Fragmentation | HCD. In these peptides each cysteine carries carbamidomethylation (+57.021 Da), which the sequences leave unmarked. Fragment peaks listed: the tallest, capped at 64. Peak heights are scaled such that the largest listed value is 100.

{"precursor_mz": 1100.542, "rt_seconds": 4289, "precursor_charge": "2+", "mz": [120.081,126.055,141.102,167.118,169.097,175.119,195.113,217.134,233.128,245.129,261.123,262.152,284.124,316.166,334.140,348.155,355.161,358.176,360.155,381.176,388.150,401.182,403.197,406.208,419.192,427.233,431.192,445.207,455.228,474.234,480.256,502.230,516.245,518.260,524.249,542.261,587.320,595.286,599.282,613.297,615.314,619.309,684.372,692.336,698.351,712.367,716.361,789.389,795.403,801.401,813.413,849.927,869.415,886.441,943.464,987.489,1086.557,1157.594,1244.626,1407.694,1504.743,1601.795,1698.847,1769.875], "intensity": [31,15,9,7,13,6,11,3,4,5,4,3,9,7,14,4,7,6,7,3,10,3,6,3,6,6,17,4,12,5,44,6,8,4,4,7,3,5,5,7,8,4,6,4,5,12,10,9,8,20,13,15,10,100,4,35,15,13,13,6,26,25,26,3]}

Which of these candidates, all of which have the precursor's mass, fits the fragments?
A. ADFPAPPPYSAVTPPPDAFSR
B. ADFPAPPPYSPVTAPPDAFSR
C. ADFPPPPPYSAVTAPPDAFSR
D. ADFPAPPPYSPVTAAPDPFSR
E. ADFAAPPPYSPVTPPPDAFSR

Option: A; peptide: ADFPAPPPYSAVTPPPDAFSR.

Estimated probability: 99%
Assigned peaks:
120.081	Imm-F
141.102	internal-PA-CO
167.118	internal-PP-CO
169.097	internal-PA
175.119	y1
195.113	internal-PP
217.134	internal-FP-CO
233.128	internal-PY-CO
245.129	internal-FP
261.123	internal-PY
262.152	y2
284.124	internal-PDA
316.166	internal-FPA
334.140	b3
348.155	internal-PYS
358.176	internal-PPY
360.155	internal-DFP
381.176	internal-PPDA
403.197	a4
419.192	internal-PYSA
431.192	b4
445.207	internal-PPYS
455.228	internal-PPPY
474.234	a5
480.256	y4
502.230	b5
516.245	internal-PPYSA
518.260	internal-PYSAV
542.261	internal-PPPYS
595.286	y5
599.282	b6
613.297	internal-PPPYSA
615.314	internal-PPYSAV
619.309	internal-PYSAVT
692.336	y6
789.389	y7
801.401	y15²⁺
849.927	y16²⁺
869.415	y8-NH3
886.441	y8
987.489	y9
1086.557	y10
1157.594	y11
1244.626	y12
1407.694	y13
1504.743	y14
1601.795	y15
1698.847	y16
1769.875	y17